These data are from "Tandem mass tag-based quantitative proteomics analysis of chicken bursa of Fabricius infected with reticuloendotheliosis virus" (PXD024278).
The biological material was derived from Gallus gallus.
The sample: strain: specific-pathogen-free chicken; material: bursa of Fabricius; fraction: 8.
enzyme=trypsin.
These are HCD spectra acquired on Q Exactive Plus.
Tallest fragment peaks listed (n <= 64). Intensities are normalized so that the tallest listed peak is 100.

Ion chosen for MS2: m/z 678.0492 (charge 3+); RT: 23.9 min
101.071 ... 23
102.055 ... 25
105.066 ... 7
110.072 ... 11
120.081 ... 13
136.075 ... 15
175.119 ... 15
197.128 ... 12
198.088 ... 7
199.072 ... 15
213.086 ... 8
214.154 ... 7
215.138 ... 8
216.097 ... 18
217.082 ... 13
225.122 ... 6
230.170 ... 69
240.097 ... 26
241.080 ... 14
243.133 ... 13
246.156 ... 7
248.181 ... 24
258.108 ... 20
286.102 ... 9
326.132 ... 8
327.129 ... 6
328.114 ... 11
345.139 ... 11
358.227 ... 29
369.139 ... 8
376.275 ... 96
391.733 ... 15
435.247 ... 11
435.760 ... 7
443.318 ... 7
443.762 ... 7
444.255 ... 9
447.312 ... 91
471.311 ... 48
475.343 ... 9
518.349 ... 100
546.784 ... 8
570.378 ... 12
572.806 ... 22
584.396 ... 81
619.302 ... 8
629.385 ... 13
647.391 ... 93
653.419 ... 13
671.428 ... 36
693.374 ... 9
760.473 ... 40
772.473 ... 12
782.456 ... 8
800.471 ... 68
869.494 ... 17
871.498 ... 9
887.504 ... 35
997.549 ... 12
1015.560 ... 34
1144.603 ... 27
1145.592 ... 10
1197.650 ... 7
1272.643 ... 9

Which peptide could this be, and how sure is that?
[TMT6plex]-QLLSESQEQLEAAK[TMT6plex]
Assignment confidence: 99%

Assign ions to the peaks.
101.07: imm Q, 102.06: imm E, 198.09: internal-SQ-H2O, 199.07: internal-SE-H2O, 215.14: internal-LE-CO, 216.10: internal-SQ, 217.08: internal-SE, 225.12: internal-LE-H2O, 230.17: whole tag, 240.10: internal-QE-H2O, 243.13: internal-LE, 258.11: internal-QE, 327.13: internal-ESQ-H2O, 345.14: internal-ESQ, 358.23: b1, 376.28: y1, 435.76: y6-H2O++, 443.32: a2, 447.31: y2, 471.31: b2, 518.35: y3, 584.40: b3, 629.39: y4-H2O, 647.39: y4, 653.42: b4-H2O, 671.43: b4, 760.47: y5, 772.47: a5, 782.46: b5-H2O, 800.47: b5, 869.49: b6-H2O, 887.50: b6, 997.55: b7-H2O, 1015.56: b7, 1144.60: b8

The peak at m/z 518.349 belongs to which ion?
m/z 518.349 corresponds to y3, i.e. the last 3 residues (AAK), charge 1+.

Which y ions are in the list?
y1, y2, y3, y4 and y5.

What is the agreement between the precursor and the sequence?
The deviation from the calculated m/z of 678.0491 is +0.2 ppm.

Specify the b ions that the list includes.
b1, b2, b3, b4, b5, b6, b7 and b8.